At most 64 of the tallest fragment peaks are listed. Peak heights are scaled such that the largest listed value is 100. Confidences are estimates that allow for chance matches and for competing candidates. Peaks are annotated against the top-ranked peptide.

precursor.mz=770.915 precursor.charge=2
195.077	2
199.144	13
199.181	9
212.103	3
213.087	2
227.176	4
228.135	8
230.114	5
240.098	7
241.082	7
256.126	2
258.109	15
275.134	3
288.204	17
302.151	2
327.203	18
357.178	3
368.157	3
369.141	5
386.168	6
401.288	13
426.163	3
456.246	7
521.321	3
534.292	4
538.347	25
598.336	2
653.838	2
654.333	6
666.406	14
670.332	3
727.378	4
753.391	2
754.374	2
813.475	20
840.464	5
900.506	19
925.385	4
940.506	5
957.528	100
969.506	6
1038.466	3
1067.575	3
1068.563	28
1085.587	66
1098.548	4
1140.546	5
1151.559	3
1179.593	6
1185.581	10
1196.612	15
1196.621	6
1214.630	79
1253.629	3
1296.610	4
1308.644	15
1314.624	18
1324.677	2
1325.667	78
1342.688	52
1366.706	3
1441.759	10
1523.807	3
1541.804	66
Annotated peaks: y2 +LR 288.204, y3 +I 401.288, y4 +H 538.347, y5 +Q 666.406, y6 +F 813.475, y7 +S 900.506, y8 +G 957.528, y9 +Q 1085.587, y10 +E 1214.630, y11 +Q 1342.688, y12 +V 1441.759, b2 +VV 199.144, b3 +Q 327.203, b4 +E 456.246, b10 1140.546, b11 +I 1253.629, b12 +L 1366.706, y4-17 521.321, y8-17 940.506, y9-18 1067.575, y9-17 1068.563, y9-18^2+ 534.292, y10-18 1196.621, y11-18 1324.677, y11-17 1325.667, internal IL-28 199.181, internal IL 227.176, internal VQ 228.135, internal QE-28 230.114, internal QE-18 240.098, internal QE 258.109, internal VQE 357.178, internal QEQ-18 368.157, internal QEQ 386.168
Candidate: VVQEQGSFQHILR, 99%
Calculated mass: 1539.8158 Da | Bond coverage: 12 of 12 | Taxon: Saccharomyces cerevisiae | Neutral mass: 1539.815 Da | Specificity: one end was not made by the enzyme

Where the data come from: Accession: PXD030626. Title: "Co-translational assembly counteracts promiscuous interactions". The sample was prepared from Saccharomyces cerevisiae. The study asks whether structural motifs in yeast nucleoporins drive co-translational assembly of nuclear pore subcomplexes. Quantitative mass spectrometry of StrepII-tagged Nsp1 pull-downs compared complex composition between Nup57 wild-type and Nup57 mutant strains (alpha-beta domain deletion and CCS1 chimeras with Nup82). Sample details: material: affinity pull-down eluate. Peptides were generated by digestion with trypsin. Instrument for these spectra: Orbitrap Fusion Lumos. Fragment m/z values are singly charged equivalents where a charge could be assigned, and as recorded otherwise.